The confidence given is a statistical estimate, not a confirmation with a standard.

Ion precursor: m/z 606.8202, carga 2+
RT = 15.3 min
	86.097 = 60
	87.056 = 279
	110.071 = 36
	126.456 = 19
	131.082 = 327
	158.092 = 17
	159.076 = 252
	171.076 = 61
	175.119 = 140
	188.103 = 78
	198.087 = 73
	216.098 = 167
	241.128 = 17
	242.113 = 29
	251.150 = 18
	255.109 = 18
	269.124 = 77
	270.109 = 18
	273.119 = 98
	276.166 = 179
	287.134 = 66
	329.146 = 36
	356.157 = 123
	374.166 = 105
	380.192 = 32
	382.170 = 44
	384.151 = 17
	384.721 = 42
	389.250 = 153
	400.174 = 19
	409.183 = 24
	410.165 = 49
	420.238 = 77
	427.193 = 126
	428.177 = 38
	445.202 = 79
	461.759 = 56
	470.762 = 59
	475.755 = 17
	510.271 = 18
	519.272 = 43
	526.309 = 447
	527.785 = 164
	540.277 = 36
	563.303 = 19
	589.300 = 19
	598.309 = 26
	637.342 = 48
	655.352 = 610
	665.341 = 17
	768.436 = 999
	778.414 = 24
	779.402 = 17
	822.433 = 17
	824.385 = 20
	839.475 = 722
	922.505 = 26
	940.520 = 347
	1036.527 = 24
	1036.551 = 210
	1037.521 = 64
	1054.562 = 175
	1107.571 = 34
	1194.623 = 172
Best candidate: SANTALEHITR 99%
PTMs: none; Bonds covered: 10 of 10; Protein match: mRNA 3'-end-processing protein RNA14 (SMACR_08606, A0A8S8ZT32); Protein positions: 443-453; Stretches of unproven order: none
Annotation: 86.097 imm(L/I) | 87.056 imm(N) | 110.071 imm(H) | 131.082 a2 | 158.092 y1-NH3 | 159.076 b2 | 175.119 y1 | 188.103 int(NT-CO) | 198.087 int(NT-H2O) | 216.098 int(NT) | 251.150 int(HI) | 255.109 b3-H2O | 269.124 int(ANT-H2O) | 273.119 b3 | 276.166 y2 | 287.134 int(ANT) | 356.157 b4-H2O | 374.166 b4 | 380.192 int(LEH) | 384.721 y6++ | 389.250 y3 | 420.238 y7++ | 427.193 b5-H2O | 428.177 b5-NH3 | 445.202 b5 | 461.759 y8-H2O++ | 470.762 y8++ | 519.272 y9-NH3++ | 526.309 y4 | 527.785 y9++ | 540.277 b6-H2O | 563.303 y10++ | 598.309 p-NH3++ | 637.342 y5-H2O | 655.352 y5 | 768.436 y6 | 824.385 b8 | 839.475 y7 | 922.505 y8-H2O | 940.520 y8 | 1036.551 y9-H2O | 1054.562 y9

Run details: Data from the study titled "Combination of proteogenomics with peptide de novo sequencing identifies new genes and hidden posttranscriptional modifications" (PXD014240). organism=Sordaria macrospora. The sample: strain: R19027 (wild type); genotype: wild type; genome: PRJNA391581; material: mycelium; time: 7 days; medium: BMM liquid medium; method: trypsin digestion, pH 8. Digestion of the proteins employed trypsin.